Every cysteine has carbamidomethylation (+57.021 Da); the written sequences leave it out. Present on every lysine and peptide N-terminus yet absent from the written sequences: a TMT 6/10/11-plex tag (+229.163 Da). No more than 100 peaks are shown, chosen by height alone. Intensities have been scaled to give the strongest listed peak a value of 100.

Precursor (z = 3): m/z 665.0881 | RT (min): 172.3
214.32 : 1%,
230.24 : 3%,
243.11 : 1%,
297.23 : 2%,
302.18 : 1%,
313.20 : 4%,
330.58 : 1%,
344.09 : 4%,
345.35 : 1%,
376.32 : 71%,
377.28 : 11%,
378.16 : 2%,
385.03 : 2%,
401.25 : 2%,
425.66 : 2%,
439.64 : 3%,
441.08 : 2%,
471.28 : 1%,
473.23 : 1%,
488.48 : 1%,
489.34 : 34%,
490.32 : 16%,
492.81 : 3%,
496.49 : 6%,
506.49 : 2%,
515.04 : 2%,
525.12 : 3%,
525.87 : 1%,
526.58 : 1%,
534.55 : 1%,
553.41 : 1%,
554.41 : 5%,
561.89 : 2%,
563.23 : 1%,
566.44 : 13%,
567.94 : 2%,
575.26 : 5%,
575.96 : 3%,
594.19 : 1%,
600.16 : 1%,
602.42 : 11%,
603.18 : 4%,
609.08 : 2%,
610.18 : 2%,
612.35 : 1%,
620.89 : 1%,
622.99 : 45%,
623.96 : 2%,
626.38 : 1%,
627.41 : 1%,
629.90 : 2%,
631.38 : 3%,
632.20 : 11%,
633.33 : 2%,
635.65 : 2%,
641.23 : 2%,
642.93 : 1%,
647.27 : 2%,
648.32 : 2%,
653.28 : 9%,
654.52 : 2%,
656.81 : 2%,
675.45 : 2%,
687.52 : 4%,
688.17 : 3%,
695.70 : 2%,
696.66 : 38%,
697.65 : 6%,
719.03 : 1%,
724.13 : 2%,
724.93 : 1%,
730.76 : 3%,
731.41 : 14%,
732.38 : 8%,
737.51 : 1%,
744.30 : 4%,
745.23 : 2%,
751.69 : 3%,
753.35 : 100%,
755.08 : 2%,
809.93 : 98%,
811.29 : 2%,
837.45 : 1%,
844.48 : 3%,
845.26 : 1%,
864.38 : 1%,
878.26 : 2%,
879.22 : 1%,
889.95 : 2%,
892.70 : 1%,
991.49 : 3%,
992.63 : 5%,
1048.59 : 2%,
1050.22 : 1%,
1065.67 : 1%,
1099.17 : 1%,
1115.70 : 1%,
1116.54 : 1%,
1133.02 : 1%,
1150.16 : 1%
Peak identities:
* 376.32 = y1
* 489.34 = y2
* 602.42 = y3
* 731.41 = y4
* 844.48 = y5
* 344.09 = b1
* 441.08 = b2
* 554.41 = b3
* 991.49 = b7
* 496.49 = b7++
* 575.26 = b9++
* 632.20 = b10++
* 696.66 = b11++
* 753.35 = b12++
* 809.93 = b13++
* 566.44 = b9-H2O++
* 622.99 = b10-H2O++
* 687.52 = b11-H2O++
* 377.28 = y1 iso1
* 732.38 = y4 iso1
First choice: NPLNPLLGTLELLK - 99%
Modified residues: only the fixed ones
Elemental formula: C87[13C]8H163N19[15N]2O24
Precursor mass error: +1.8 ppm
Cleavages seen: 9 of 13
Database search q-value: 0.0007
Protein: histidine kinase (PAPYR_5602, A0ABQ8UMS0)
Species: Paratrimastix pyriformis
Precursor neutral mass: 1992.242 Da

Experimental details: The sample is from Paratrimastix pyriformis. The sample: material: cells; tmt channels: differential centrifugation subcellular fractions (LOPIT). Cleavage enzyme: trypsin. Fragmentation by CID; spectra measured on Orbitrap Fusion. Fragment tolerance: 0.5 m/z.